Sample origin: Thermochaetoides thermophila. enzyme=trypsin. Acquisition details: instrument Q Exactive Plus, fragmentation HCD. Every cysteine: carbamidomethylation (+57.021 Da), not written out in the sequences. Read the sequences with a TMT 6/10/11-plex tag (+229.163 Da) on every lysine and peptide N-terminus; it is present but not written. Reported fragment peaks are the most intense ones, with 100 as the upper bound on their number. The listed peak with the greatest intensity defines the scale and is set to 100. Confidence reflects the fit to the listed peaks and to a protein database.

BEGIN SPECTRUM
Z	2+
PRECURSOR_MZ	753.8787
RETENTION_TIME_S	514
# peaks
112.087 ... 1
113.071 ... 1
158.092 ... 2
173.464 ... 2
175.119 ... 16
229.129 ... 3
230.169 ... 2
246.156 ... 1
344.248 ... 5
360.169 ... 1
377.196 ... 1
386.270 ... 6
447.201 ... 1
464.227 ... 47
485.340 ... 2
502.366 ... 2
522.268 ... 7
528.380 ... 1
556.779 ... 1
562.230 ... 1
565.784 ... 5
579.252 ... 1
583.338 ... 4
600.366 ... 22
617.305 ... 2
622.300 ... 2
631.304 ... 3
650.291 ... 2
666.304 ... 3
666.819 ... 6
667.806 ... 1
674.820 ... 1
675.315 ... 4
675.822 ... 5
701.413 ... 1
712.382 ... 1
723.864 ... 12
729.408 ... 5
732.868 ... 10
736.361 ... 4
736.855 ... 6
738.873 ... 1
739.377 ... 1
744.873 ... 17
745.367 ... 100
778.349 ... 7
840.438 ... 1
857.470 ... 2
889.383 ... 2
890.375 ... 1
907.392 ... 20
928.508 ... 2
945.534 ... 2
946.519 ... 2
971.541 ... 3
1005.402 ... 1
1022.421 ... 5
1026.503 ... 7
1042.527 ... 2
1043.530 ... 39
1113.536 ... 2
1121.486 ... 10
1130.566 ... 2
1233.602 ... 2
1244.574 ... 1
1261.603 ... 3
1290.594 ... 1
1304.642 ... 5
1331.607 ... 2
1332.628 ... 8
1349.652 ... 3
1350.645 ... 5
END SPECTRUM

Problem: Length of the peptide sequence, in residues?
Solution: Number of residues: 11.

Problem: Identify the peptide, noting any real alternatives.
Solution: RVDEQADSMAR
Match confidence: confident

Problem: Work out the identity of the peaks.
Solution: 112.087 = imm R-NH3, 158.092 = y1-NH3, 175.119 = y1, 229.129 = y2-NH3, 230.169 = tag ion, 246.156 = y2, 360.169 = y3-NH3, 377.196 = y3, 386.270 = b1, 447.201 = y4-NH3, 464.227 = y4, 485.340 = b2, 522.268 = b7^2, 556.779 = b8-H2O^2, 562.230 = y5-NH3, 565.784 = b8^2, 579.252 = y5, 583.338 = b3-NH3, 600.366 = b3, 622.300 = b9-H2O^2, 631.304 = b9^2, 650.291 = y6, 666.819 = b10^2, 701.413 = a4, 712.382 = b4-NH3, 729.408 = b4, 744.873 = precursor-H2O^2, 745.367 = precursor-NH3^2, 778.349 = y7, 840.438 = b5-NH3, 857.470 = b5, 889.383 = y8-H2O, 907.392 = y8, 928.508 = b6, 1022.421 = y9, 1026.503 = b7-NH3, 1043.530 = b7, 1113.536 = b8-NH3, 1121.486 = y10, 1130.566 = b8, 1233.602 = a9, 1244.574 = b9-NH3, 1261.603 = b9, 1304.642 = a10, 1332.628 = b10

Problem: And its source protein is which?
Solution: Trehalose synthase-like protein (CTHT_0019540, G0S338, Chaetomium thermophilum), residues 469 to 479.